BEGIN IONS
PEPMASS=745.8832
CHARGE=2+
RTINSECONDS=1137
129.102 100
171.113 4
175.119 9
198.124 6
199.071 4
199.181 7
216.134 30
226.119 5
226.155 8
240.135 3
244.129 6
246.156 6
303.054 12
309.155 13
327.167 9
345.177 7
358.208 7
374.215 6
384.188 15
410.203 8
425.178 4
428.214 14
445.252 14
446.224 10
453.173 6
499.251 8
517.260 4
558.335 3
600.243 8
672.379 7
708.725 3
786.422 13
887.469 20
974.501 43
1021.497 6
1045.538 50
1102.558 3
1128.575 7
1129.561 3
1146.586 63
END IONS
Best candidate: (+42.01)-SSKTASTNNIAQAR [0.95]
Modified residues: acetylation on the N-terminus
Molecular formula: C59H103N21O24
Theoretical neutral mass: 1489.7485 Da
Mass error: +2.3 ppm
Matched intensity: 61%
Bond coverage: 11 of 13
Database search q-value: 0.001
Source protein: Guanine nucleotide-binding protein G(I)/G(S)/G(O) subunit gamma-12 (GNG12, Q9UBI6)
Residues: 2-15
Taxon: Homo sapiens
Observed mass: 1489.752 Da
Residues whose order the peaks leave open: S1-K3
Annotation:
y11: 1146.586
y10: 1045.538
y9: 974.501
internal SK: 216.134
y8: 887.469
b4-H2O: 428.214
y4: 445.252
y7: 786.422
b4: 446.224
y1: 175.119
b3-H2O: 327.167
b5-H2O: 499.251
y6: 672.379
y11-H2O: 1128.575
b3: 345.177
internal SK-H2O: 198.124
y2: 246.156
y3: 374.215
b5: 517.260
b2-H2O: 199.071
y5: 558.335
y11-NH3: 1129.561

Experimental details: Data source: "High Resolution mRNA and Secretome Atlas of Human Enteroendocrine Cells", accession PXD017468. In terms of species, the sample is from Homo sapiens. Sample conditions: material: organoid conditioned medium; treatment: forskolin; dose: 10 µM; time: 24 h secretion after 5 days differentiation; extract: 10 kDa filtrate, endogenous peptides. The proteins were cleaved with trypsin. Mass spectrometer: Q Exactive HF. Fragmentation method: HCD.